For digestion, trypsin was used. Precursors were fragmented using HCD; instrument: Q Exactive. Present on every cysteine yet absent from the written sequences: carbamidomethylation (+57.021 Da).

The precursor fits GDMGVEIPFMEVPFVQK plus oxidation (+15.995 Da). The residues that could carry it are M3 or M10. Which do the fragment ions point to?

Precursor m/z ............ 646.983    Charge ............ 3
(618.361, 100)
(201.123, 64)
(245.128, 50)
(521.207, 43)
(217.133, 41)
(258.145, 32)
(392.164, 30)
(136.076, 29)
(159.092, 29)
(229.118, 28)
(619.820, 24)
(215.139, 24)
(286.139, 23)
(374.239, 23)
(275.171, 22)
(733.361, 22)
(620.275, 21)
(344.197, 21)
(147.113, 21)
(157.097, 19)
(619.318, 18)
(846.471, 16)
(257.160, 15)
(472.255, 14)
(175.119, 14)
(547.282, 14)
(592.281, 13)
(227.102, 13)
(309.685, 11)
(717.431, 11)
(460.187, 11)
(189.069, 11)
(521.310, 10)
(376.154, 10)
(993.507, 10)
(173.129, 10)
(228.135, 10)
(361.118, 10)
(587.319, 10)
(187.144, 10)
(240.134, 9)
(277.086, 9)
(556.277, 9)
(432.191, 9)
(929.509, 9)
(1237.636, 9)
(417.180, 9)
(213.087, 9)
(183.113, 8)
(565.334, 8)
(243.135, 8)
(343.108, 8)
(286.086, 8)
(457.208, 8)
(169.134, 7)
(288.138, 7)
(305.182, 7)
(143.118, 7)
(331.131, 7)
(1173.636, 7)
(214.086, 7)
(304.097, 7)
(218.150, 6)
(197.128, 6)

ion(s): b5 at 460.187, y10++ at 619.318 and y8 at 993.507 | fits: M10 | does not fit: M3. With the modification at M10, the peptide reads GDMGVEIPFM(ox)EVPFVQK.

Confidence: 0.99
Ion assignments: {"147.113": "y1", "257.160": "y2-H2O", "258.145": "y2-NH3", "275.171": "y2", "286.086": "b3-H2O", "286.139": "int(GVE)", "288.138": "int(MGV)", "304.097": "b3", "309.685": "y5++", "343.108": "b4-H2O", "344.197": "int(VPF)", "361.118": "b4", "374.239": "y3", "376.154": "int(M(ox)EV)", "392.164": "int(PFM(ox))", "417.180": "int(MGVE)", "432.191": "a5", "460.187": "b5", "472.255": "int(PFVQ)", "521.207": "int(PFM(ox)E)", "521.310": "y4", "587.319": "y10-CH4SO++", "618.361": "y5", "619.318": "y10++", "619.820": "y10++ 13C", "620.275": "int(PFM(ox)EV)", "717.431": "y6", "846.471": "y7", "929.509": "y8-CH4SO", "993.507": "y8", "1173.636": "y10-CH4SO", "1237.636": "y10"}